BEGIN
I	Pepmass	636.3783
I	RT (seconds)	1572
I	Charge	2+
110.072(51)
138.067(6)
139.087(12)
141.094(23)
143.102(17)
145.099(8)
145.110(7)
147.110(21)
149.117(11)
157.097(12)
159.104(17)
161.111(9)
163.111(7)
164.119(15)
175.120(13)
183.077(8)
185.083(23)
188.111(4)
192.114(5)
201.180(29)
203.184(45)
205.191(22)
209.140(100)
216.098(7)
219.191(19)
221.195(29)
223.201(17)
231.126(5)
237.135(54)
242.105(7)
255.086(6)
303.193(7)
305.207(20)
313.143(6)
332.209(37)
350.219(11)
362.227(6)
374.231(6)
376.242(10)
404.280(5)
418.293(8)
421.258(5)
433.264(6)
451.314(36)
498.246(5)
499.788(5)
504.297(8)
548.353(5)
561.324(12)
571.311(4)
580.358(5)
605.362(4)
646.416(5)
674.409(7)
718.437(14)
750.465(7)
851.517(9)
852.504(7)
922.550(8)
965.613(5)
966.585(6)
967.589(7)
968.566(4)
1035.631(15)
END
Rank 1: HVLATLGEK[iTRAQ8plex]
Confidence in the match: 0.99
PTMs: an iTRAQ 8-plex tag on K9; Calculated monoisotopic mass: 1270.7552 Da; Explained intensity: 38%; Bonds covered: 6 of 8; Observed mass: 1270.742 Da; Residues whose order the peaks leave open: H1-V2, L6-G7
Matched peaks: 209.140 a2+, 237.135 b2+, 110.072 imm H, 332.209 b3-H2O+, 451.314 y1+, 1035.631 y7+, 350.219 b3+, 851.517 y5+, 922.550 y6+, 504.297 b5-H2O+, 750.465 y4+, 674.409 b7-H2O+, 421.258 b4+, 580.358 y2+

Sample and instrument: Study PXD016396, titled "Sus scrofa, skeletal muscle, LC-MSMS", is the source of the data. Species of origin: Sus scrofa domesticus. Muscle lysed in SDS/urea buffer with PMSF, reduced with TCEP, alkylated with iodoacetamide, trypsin digested, iTRAQ 8-plex labelled, pooled and fractionated; nano-LC-MS/MS on an Orbitrap instrument. Conditions of this sample: run type: fraction series; strain: Duroc x Landrace x Large White crossbred; material: longissimus dorsi skeletal muscle; multiplexed diets: control (1.31% lysine), lysine deficiency (0.83% lysine), lysine rescue, pooled reference; fraction: 14. Proteins were subjected to digestion with trypsin. Mass spectrometer: Orbitrap Fusion. Fragmentation method: HCD.